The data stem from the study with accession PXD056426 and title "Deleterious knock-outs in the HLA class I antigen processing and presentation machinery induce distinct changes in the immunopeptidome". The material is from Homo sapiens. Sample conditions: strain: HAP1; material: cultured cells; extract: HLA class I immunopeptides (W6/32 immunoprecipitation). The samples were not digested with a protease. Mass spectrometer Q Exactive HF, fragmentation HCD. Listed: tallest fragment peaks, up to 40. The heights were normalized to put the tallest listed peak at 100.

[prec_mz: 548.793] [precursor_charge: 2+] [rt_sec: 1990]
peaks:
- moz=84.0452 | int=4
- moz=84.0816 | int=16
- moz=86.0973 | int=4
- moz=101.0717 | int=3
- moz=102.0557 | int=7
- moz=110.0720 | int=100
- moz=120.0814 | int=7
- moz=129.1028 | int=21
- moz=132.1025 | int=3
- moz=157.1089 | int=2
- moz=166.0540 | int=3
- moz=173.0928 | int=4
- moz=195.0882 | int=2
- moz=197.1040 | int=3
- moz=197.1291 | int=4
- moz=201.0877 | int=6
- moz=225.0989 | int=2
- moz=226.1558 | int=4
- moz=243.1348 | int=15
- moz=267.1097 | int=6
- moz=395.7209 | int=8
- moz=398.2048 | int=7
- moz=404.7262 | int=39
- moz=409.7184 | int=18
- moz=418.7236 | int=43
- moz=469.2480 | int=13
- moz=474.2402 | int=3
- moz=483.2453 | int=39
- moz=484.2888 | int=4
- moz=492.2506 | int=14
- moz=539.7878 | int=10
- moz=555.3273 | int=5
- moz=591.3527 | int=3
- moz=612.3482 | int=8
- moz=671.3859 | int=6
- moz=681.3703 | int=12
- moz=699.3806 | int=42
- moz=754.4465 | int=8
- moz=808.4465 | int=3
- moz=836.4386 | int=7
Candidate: REVVAGSHEL (near certain, 99%)
PTMs: none
Formula: C46H77N15O16
Theoretical neutral mass: 1095.5673 Da
Explained intensity: 69%
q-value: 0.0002
Source protein: Spectrin beta chain, non-erythrocytic 1 (SPTBN1, Q01082)
Precursor neutral mass: 1095.571 Da
Residues whose order the peaks leave open: R1-V4
Identified fragments: 132.1025 -> y1, 398.2048 -> y3, 484.2888 -> b4, 555.3273 -> b5, 612.3482 -> b6, 699.3806 -> b7, 836.4386 -> b8, 418.7236 -> b8++, 483.2453 -> b9++, 243.1348 -> y2-H2O, 681.3703 -> b7-H2O, 409.7184 -> b8-H2O++, 474.2402 -> b9-H2O++, 671.3859 -> a7, 808.4465 -> a8, 539.7878 -> precursor-H2O++, 197.1040 -> SH-CO internal, 225.0989 -> SH internal, 267.1097 -> HE internal, 84.0452 -> Imm-E-H2O, 86.0973 -> Imm-L/I, 102.0557 -> Imm-E, 110.0720 -> Imm-H